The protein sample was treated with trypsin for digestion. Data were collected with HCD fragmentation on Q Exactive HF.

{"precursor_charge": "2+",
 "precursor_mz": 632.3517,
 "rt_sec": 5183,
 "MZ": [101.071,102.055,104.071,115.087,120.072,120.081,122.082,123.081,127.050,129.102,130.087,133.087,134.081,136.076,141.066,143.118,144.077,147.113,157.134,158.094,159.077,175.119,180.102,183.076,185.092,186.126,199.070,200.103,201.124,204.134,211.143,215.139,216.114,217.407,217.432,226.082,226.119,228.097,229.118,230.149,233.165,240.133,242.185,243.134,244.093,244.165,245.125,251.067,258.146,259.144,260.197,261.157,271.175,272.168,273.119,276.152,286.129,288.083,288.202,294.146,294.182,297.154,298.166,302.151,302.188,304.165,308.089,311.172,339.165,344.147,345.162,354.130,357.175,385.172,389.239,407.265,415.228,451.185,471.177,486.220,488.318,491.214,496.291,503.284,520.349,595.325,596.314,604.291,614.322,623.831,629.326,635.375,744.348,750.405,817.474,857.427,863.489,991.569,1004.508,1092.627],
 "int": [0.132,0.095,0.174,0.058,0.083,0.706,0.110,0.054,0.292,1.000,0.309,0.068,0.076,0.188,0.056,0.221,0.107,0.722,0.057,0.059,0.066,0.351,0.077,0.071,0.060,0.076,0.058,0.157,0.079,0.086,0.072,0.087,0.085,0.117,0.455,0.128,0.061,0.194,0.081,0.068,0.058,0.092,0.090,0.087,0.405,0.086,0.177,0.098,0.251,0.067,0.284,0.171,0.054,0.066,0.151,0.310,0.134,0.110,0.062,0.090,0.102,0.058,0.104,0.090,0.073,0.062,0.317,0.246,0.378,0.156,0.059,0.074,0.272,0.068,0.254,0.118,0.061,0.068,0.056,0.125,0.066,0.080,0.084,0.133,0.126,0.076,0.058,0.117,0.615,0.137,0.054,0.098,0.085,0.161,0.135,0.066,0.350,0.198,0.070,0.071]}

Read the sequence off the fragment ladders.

The neutral mass is 1262.689 Da for the 2+ precursor at m/z 632.3517.

Stepping through the y ions from the C-terminus, beginning from water plus a proton (19.018):
y1 147.113: +128.095 = K
y2 260.197: +113.084 = L/I
y3 407.265: +147.068 = F
y4 520.349: +113.084 = L/I
y5 635.375: +115.026 = D
y6 750.405: +115.030 = D
y7 863.489: +113.084 = L/I
y8 991.569: +128.080 = K
y9 1092.627: +101.058 = T
MH+ exceeds the last y ion by 171.07, corresponding to N with the terminal +57.02

b ladder, read from the N-terminal end, beginning with a proton (1.007):
b? 273.119: +272.112 = an open gap
b? 629.326: +356.207 = an open gap
b? 744.348: +115.022 = D
b? 857.427: +113.079 = L/I
b? 1004.508: +147.081 = F
Last b -> MH+ - H2O (whole peptide): 241.18 = tentatively K + L/I, order unknown

Peptide match [+57.0215]-NTKLDDLFLK; calc. mass 1262.687 Da. The mass differences alone cannot distinguish L from I.

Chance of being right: 85%
Peak annotations: 120.08 [immonium F], 129.10 [y1-H2O], 130.09 [y1-NH3], 144.08 [a1], 147.11 [y1], 242.19 [y2-H2O], 245.13 [a2], 260.20 [y2], 273.12 [b2], 344.15 [internal-LDD], 407.27 [y3], 491.21 [internal-DDLF], 496.29 [y8 2+], 520.35 [y4], 623.83 [prec-NH3 2+], 629.33 [b5], 635.38 [y5], 744.35 [b6], 750.41 [y6], 857.43 [b7], 863.49 [y7], 991.57 [y8], 1004.51 [b8], 1092.63 [y9]